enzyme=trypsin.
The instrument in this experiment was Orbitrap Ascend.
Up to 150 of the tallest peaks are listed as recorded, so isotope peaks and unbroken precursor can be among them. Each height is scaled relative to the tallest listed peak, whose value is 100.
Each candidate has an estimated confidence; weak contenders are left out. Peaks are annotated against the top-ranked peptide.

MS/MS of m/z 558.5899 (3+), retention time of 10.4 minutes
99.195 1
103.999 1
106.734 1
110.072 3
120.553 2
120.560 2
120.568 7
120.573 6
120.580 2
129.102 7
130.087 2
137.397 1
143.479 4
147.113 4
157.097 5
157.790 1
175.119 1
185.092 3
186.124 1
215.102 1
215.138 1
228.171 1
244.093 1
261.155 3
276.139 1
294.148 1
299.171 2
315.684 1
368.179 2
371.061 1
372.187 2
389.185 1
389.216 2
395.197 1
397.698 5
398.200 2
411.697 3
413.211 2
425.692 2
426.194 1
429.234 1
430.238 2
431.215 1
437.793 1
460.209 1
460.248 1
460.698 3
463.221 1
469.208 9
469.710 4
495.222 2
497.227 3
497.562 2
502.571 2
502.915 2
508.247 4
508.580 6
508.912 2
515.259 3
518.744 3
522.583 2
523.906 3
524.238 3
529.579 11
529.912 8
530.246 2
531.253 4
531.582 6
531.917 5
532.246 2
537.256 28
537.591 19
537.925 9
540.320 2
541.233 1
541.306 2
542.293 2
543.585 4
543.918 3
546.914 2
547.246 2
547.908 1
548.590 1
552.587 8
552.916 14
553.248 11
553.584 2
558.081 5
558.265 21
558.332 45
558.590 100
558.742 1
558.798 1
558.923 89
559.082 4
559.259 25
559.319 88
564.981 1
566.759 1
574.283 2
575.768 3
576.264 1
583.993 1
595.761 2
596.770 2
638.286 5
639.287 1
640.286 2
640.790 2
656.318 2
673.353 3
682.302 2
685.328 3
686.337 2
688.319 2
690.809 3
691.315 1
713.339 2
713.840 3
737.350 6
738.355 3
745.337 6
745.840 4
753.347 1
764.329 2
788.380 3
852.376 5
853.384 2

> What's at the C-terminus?
K (lysine).

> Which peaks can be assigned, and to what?
110.072 H immonium
129.102 y1-H2O
130.087 y1-NH3
147.113 y1
157.097 a2
185.092 b2
276.139 y2-H2O
294.148 y2
395.197 y3
411.697 b7^2
460.209 b8-H2O^2
460.698 b8-NH3^2
463.221 y8-CH4SO^2
469.208 b8^2
469.710 b8^2 iso1
495.222 y8^2
497.227 y12^3
497.562 y12^3 iso1
518.744 b9^2
529.579 y13^3
529.912 y13^3 iso1
530.246 y13^3 iso2
537.256 p-CH4SO^3
537.591 p-CH4SO^3 iso1
537.925 p-CH4SO^3 iso2
552.587 p-H2O^3
552.916 p-NH3^3
553.248 p-NH3^3 iso1
553.584 p-NH3^3 iso2
558.590 p^3
558.923 p^3 iso1
559.259 p^3 iso2
566.759 b10-H2O^2
574.283 y5-CH4SO
575.768 b10^2
576.264 b10^2 iso1
595.761 y10^2
638.286 y5
639.287 y5 iso1
640.286 b11^2
640.790 b11^2 iso1
656.318 y11-CH4SO^2
673.353 y6-CH4SO
682.302 b12-NH3^2
685.328 b6
686.337 b6 iso1
688.319 y11^2
690.809 b12^2
691.315 b12^2 iso1
713.339 y12-CH4SO^2
713.840 y12-CH4SO^2 iso1
737.350 y6
738.355 y6 iso1
745.337 y12^2
745.840 y12^2 iso1
764.329 b13^2
788.380 y7-CH4SO
852.376 y7
853.384 y7 iso1

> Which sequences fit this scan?
SPNK[Carbamidomethyl]SNHDVNETM[Oxidation]K (highly likely)